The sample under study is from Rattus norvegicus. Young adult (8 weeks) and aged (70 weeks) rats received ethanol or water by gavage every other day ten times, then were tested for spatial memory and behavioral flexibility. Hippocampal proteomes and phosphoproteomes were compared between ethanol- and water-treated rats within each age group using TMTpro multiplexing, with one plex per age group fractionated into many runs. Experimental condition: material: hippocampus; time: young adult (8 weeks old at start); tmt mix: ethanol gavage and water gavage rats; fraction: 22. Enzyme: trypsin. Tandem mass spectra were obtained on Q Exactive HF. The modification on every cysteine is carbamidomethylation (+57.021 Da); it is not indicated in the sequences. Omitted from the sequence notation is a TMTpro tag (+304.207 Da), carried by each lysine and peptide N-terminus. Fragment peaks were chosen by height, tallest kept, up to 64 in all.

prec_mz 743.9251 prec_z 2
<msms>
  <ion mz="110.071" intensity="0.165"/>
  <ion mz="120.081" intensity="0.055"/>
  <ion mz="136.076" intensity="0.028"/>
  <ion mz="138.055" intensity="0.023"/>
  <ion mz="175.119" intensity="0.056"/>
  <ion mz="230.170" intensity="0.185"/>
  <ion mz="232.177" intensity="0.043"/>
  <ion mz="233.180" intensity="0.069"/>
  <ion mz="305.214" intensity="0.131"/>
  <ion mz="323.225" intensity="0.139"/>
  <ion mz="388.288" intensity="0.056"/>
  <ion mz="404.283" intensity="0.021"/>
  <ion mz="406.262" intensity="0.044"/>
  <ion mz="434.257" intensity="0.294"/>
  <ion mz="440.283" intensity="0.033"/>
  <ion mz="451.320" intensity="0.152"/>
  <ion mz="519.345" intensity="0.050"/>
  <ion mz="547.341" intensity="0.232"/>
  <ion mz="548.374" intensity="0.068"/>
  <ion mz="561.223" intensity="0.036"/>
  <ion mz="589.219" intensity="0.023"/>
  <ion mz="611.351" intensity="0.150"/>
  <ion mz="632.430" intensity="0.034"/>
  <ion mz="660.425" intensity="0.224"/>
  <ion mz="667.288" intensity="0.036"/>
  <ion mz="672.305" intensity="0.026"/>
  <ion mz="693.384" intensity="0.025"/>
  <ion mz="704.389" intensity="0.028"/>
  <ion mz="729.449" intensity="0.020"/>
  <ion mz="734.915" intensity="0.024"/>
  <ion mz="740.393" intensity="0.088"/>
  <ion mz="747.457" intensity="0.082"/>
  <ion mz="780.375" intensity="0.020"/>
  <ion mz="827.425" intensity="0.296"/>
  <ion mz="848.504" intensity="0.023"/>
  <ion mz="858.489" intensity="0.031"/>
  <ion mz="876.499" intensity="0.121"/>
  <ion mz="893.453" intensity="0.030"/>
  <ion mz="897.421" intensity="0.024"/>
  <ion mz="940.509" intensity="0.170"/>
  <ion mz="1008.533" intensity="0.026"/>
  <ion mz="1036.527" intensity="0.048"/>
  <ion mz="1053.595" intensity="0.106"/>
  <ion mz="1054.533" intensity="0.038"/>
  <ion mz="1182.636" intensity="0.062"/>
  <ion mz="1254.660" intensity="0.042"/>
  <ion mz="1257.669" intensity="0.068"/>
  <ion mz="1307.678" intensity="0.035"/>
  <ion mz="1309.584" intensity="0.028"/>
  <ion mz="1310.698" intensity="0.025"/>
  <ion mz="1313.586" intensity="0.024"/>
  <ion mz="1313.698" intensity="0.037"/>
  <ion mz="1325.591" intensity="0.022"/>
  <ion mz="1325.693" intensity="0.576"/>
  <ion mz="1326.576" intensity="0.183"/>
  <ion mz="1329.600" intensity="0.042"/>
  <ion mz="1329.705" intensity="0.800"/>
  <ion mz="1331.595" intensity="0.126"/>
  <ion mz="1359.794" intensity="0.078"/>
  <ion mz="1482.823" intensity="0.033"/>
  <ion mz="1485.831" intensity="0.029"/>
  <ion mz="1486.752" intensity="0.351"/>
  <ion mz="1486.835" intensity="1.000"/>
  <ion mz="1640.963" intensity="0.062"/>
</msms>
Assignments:
* 305.214 = intact tag
* 406.262 = a1+
* 434.257 = b1+
* 451.320 = y1+
* 519.345 = a2+
* 547.341 = b2+
* 611.351 = y2+
* 632.430 = a3+
* 660.425 = b3+
* 729.449 = b4-H2O+
* 734.915 = parent-H2O++
* 740.393 = y3+
* 747.457 = b4+
* 827.425 = y4+
* 848.504 = a5+
* 858.489 = b5-H2O+
* 876.499 = b5+
* 940.509 = y5+
* 1008.533 = a6+
* 1036.527 = b6+
* 1053.595 = y6+
* 1486.835 = parent+
Call: EIISECK, probability 99%
Monoisotopic mass: 1485.8358 Da
Precursor error: -0.1 ppm
Bonds covered: 6 of 6
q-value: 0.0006
Precursor neutral mass: 1485.836 Da
Residues whose order the peaks leave open: none